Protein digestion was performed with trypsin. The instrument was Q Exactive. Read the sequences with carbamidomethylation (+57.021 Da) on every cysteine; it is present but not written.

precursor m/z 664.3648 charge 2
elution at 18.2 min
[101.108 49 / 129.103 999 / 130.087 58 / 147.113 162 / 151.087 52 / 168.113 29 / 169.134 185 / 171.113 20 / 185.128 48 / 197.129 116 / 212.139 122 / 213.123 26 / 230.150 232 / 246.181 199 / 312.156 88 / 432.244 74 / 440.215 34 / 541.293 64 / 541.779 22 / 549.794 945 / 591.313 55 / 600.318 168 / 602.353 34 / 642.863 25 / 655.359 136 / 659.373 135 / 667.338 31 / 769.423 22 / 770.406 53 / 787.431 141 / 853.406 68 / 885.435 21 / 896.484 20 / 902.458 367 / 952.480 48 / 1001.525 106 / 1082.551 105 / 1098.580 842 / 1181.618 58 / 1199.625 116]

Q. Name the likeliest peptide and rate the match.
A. KTPVDQGGIGEVK [very strong]

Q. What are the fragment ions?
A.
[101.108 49 a1 / 129.103 999 y1-H2O / 130.087 58 y1-NH3 / 147.113 162 y1 / 151.087 52 ? / 168.113 29 ? / 169.134 185 internal-PV-CO / 171.113 20 internal-GI / 185.128 48 ? / 197.129 116 internal-PV / 212.139 122 b2-H2O / 213.123 26 b2-NH3 / 230.150 232 b2 / 246.181 199 y2 / 312.156 88 internal-PVD / 432.244 74 y4 / 440.215 34 internal-PVDQ / 541.293 64 ? / 541.779 22 b11++ / 549.794 945 y11++ / 591.313 55 b12++ / 600.318 168 y12++ / 602.353 34 y6 / 642.863 25 ? / 655.359 136 precursor-H2O++ / 659.373 135 y7 / 667.338 31 ? / 769.423 22 y8-H2O / 770.406 53 y8-NH3 / 787.431 141 y8 / 853.406 68 ? / 885.435 21 y9-NH3 / 896.484 20 b9 / 902.458 367 y9 / 952.480 48 ? / 1001.525 106 y10 / 1082.551 105 b11 / 1098.580 842 y11 / 1181.618 58 b12 / 1199.625 116 y12]

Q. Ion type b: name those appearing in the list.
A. b2, b9, b11 and b12.

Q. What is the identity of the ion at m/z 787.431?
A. You are looking at y8 at m/z 787.431, which corresponds to the last 8 residues (QGGIGEVK), charge 1+.

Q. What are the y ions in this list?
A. y1, y2, y4, y6, y7, y8, y9, y10, y11 and y12.

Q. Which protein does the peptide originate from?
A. Thioredoxin peroxidase (GPY51_09470, A0A6L9JIT7), residues 87 to 99.